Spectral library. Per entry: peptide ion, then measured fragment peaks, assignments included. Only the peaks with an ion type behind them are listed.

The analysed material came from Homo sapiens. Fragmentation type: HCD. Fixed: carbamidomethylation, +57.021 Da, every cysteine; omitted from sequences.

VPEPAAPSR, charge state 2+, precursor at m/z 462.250
(598.3302,100)[y6] (299.6686,40)[y6++]
(227.1023,34)[int PE] (412.7160,23)[y8++]
(727.3714,23)[y7] (199.1075,15)[int PE-CO]
(197.1283,13)[b2] (359.2030,12)[y3]
(169.1334,11)[a2] (326.1709,10)[b3]
(501.2779,9)[y5] (824.4243,8)[y8]
(430.2408,6)[y4] (709.3600,4)[y7-H2O]
(403.7106,3)[y8-H2O++] (175.1189,3)[y1]
(342.1769,3)[y3-NH3] (169.0967,3)[int PA]
(240.1334,2)[int PAA] (581.3098,2)[y6-NH3]
(298.1750,2)[a3] (141.1015,1)[int PA-CO]
Confidence: confident, 99%

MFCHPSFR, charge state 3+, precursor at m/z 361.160
(506.2699,100)[y4] (104.0528,75)[immonium M]
(120.0805,64)[immonium F] (110.0712,64)[immonium H]
(175.1182,45)[y1] (409.2183,26)[y3]
(253.6385,25)[y4++] (643.3276,24)[y5]
(322.1643,21)[y5++] (298.0956,19)[int CH]
(251.1210,18)[a2] (402.1819,15)[y6++]
(313.1617,9)[y5-H2O++] (475.7156,8)[y7++]
(393.6707,7)[y6-NH3++] (445.1626,6)[int FCH]
(308.1050,6)[int FC]
Confidence: confident, 99%

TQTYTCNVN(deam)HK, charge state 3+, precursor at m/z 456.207
(237.1231,100)[int TY-CO] (873.3851,92)[y7]
(230.1130,76)[b2] (136.0756,75)[immonium Y]
(284.1714,60)[y2] (772.3417,53)[y6]
(130.0862,53)[y1-NH3] (129.1020,48)[y1-H2O]
(147.1124,42)[y1] (612.3119,42)[y5]
(133.0432,41)[immonium C(cam)] (399.1996,38)[y3]
(110.0708,37)[immonium H] (498.2668,32)[y4]
(265.1181,29)[int TY] (518.7292,29)[y8++]
(624.7745,28)[y10-NH3++] (202.1185,20)[a2]
(331.1611,20)[b3] (253.0939,18)[int N(deam)H]
(437.1995,17)[y7++] (101.0705,17)[immonium Q]
(624.2810,15)[y10-H2O++] (755.3227,13)[y6-NH3]
Confidence: confident, 99%